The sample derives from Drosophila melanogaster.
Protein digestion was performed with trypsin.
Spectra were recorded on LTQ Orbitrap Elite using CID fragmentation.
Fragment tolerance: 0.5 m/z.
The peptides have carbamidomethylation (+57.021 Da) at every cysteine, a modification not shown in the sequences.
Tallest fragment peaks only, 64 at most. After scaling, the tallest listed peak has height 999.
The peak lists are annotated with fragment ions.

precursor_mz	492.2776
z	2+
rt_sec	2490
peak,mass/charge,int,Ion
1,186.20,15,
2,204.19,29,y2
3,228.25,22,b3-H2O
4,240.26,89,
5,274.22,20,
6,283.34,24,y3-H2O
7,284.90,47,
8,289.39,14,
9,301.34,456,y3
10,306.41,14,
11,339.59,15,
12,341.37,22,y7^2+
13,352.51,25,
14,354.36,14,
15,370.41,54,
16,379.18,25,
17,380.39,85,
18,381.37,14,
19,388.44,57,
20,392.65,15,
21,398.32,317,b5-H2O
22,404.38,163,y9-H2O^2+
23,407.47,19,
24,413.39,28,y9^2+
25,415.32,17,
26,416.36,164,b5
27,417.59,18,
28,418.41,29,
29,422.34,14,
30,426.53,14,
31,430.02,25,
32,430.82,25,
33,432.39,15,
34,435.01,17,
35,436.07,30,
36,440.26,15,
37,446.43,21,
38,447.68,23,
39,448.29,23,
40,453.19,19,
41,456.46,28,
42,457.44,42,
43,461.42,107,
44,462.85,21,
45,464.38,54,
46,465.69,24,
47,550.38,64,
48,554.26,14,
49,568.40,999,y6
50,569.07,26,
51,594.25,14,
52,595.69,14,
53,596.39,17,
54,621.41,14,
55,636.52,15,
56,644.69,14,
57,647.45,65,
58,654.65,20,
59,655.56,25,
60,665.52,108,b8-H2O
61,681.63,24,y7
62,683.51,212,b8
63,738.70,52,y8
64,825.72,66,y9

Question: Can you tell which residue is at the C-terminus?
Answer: Lysine (K)

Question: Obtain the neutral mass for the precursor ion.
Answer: It comes to 982.541 Da, via (m/z − 1.00728) × 2.

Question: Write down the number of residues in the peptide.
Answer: The peptide has 11 residues.

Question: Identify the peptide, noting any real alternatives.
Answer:
- GTSGLPGIPGK (99%)

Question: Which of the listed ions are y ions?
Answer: y2, y3, y6, y7, y8 and y9.

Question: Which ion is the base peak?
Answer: Ion y6 is the peak at m/z 568.40: the last 6 residues (PGIPGK), charge 1+.